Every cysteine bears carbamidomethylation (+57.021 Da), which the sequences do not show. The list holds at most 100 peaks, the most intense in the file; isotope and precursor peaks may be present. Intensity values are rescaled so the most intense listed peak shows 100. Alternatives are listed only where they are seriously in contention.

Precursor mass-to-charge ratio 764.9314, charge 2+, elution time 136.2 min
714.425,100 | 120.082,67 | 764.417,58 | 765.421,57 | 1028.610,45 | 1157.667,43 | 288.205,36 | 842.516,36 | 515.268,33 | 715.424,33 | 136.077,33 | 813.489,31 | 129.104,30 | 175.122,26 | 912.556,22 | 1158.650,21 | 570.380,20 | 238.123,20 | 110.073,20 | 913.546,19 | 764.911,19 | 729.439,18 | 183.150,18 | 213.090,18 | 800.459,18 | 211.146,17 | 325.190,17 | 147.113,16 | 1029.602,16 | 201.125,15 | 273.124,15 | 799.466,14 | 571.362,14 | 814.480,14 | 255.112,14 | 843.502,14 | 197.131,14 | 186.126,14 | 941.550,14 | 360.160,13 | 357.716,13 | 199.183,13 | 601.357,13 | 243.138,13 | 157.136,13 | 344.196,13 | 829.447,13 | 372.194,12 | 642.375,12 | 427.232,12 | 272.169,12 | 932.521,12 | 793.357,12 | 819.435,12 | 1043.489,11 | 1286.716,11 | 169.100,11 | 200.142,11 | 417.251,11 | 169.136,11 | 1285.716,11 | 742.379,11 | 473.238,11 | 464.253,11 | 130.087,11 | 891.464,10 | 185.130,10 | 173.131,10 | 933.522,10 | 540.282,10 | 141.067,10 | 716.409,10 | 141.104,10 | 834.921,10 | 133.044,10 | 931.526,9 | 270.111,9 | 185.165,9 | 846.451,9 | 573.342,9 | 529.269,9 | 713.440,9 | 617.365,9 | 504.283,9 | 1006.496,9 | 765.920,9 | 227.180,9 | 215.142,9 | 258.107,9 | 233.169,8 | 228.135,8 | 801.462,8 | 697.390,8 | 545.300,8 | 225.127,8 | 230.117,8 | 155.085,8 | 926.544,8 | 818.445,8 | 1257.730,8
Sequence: GTNVESVLQAIIER
Assignment confidence: 99%
Mods: none
Molecular formula: C65H113N19O23
Monoisotopic mass: 1527.8257 Da
Precursor mass error: +14.8 ppm
Explained intensity: 15%
Bonds covered: 7 of 13
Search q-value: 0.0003
Termini: one end was not made by the enzyme
Stretches of unproven order: G1-N3, S6-V7, Q9-I11, I12-E13
Ion assignments: b2-H2O = 141.07, y1 = 175.12, b3-H2O = 255.11, b3 = 273.12, a4 = 344.20, b4 = 372.19, y3 = 417.25, y6 = 729.44, y7 = 842.52, y9 = 1028.61, y10 = 1157.67

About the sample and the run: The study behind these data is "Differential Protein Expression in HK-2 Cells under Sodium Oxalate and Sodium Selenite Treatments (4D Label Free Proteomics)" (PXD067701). Sample from Homo sapiens. Experimental condition: strain: HK-2; material: cells. Protease for the digest: trypsin. How were the spectra acquired? On Q Exactive, using HCD.